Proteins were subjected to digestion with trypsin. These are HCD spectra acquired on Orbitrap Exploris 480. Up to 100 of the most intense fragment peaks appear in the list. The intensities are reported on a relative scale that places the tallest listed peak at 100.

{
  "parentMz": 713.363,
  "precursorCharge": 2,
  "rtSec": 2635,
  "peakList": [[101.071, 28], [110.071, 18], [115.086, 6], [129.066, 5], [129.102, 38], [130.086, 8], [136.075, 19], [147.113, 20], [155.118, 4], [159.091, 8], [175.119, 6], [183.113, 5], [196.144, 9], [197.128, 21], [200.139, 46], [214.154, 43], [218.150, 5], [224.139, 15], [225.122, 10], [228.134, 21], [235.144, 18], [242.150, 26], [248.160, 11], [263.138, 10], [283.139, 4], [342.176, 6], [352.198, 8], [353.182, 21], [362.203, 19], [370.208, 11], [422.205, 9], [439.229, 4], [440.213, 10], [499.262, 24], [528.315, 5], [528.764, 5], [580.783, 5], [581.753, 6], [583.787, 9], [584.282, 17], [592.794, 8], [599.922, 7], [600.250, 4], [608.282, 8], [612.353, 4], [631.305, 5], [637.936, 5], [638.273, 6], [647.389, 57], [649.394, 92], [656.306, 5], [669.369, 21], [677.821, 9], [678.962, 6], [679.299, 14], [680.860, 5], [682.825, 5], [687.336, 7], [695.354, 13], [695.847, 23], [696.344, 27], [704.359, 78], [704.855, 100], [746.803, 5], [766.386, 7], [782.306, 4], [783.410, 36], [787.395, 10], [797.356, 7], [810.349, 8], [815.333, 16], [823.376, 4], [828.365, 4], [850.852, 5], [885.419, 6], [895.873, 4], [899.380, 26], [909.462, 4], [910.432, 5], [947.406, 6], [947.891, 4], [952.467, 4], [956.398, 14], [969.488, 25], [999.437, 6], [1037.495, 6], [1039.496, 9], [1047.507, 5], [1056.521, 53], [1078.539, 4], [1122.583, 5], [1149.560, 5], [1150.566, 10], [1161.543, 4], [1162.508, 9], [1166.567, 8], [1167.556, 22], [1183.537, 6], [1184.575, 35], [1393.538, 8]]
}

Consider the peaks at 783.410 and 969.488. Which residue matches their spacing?
Gap of 186.078 observed, consistent with residue mass 186.079 for tryptophan (W).

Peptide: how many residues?
Residues: 12.

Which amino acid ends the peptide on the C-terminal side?
The residue is lysine (K).

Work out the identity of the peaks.
y1 +K: 147.11
y2 +T: 248.16
y3 +N: 362.20
y4 +H: 499.26
y6 +GL: 669.37
y7 +N: 783.41
y8 +W: 969.49
y9 +S: 1056.52
y9^2+: 528.76
y10 +Q: 1184.58
y10^2+: 592.79
b2 +QL: 242.15
b3 +Q: 370.21
y1-18: 129.10
y1-17: 130.09
y7-17: 766.39
y8-17: 952.47
y9-17: 1039.50
y10-18: 1166.57
y10-17: 1167.56
y10-18^2+: 583.79
y10-17^2+: 584.28
b2-18: 224.14
b2-17: 225.12
b3-18: 352.20
b3-17: 353.18
b4-18: 439.23
b4-17: 440.21
b7-17: 797.36
b8-18: 909.46
b8-17: 910.43
b9-17: 1047.51
b10-17: 1161.54
b10-18^2+: 580.78
b11-18^2+: 631.31
a1: 101.07
a2: 214.15
precursor-18^2+: 704.36
precursor-17^2+: 704.86
imm. H: 110.07
imm. W: 159.09

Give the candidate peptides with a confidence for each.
{"QLQSWNGLHNTK": "almost certain, 99%"}